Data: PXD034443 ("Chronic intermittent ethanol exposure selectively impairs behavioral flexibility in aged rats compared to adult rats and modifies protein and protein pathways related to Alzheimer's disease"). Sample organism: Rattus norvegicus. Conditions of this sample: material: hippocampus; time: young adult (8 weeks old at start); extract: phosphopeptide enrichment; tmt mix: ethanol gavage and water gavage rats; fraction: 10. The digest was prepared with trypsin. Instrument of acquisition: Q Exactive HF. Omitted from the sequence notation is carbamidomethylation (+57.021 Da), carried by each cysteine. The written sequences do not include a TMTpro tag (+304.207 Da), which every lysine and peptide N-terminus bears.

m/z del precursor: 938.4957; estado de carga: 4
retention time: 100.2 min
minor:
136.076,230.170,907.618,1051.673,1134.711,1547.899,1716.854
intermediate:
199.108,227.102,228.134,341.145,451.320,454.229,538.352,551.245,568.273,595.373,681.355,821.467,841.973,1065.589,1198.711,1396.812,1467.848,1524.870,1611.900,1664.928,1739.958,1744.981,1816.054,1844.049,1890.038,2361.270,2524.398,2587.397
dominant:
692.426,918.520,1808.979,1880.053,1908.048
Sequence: KAVGSM(ox)PTAGSAGS(ph)VPENLNLFPEPGSK (confident, 99%)
Elemental formula: C143[13C]21H268N35[15N]6O53PS
Mass error: +0.4 ppm
Explained intensity: 82%
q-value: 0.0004
Protein: Small ArfGAP2 (Smap2, A0A8J8XM71)
Protein positions: 237-264
Species: Rattus norvegicus
Observed mass: 3749.954 Da
Peaks accounted for: int. PT (199.108) | int. PE (227.102) | int. NL (228.134) | int. PEN (341.145) | y1 (451.320) | int. PENL (454.229) | y2 (538.352) | int. PENLN (568.273) | y3 (595.373) | int. PENLNL (681.355) | y4 (692.426) | y5 (821.467) | b12^2+ (841.973) | b3 (907.618) | y6 (918.520) | b5 (1051.673) | y7 (1065.589) | b6-CH4SO (1134.711) | b6 (1198.711) | b8 (1396.812) | b9 (1467.848) | b10 (1524.870) | b11-CH4SO (1547.899) | b11 (1611.900) | b12-H2O (1664.928) | b13 (1739.958) | b14-H3PO4 (1808.979) | b15-H3PO4 (1908.048) | b19-H3PO4 (2361.270)